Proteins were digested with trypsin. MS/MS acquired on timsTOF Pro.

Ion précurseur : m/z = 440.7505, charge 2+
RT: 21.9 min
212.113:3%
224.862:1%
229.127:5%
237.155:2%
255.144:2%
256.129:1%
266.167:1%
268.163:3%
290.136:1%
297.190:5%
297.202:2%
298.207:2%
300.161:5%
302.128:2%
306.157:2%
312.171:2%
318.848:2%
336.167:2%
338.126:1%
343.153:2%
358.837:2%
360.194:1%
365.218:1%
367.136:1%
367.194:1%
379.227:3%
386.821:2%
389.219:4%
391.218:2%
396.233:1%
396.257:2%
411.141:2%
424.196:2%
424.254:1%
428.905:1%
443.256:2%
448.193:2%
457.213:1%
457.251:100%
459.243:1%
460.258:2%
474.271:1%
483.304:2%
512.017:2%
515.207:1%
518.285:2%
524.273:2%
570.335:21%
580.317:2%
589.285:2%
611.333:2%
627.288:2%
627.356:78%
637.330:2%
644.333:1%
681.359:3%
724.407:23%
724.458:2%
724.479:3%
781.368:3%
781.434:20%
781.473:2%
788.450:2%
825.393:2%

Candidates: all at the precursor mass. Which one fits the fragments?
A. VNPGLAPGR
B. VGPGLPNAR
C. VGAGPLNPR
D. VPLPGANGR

Option B.

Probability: 99%
Interpreted peaks:
360.19  y3 +NAR
457.25  y4 +P
229.13  y4(2+)
570.34  y5 +L
627.36  y6 +G
724.41  y7 +P
781.43  y8 +G
391.22  y8(2+)
424.25  b5
396.26  a5
268.16  int. PGL
365.22  int. PGLP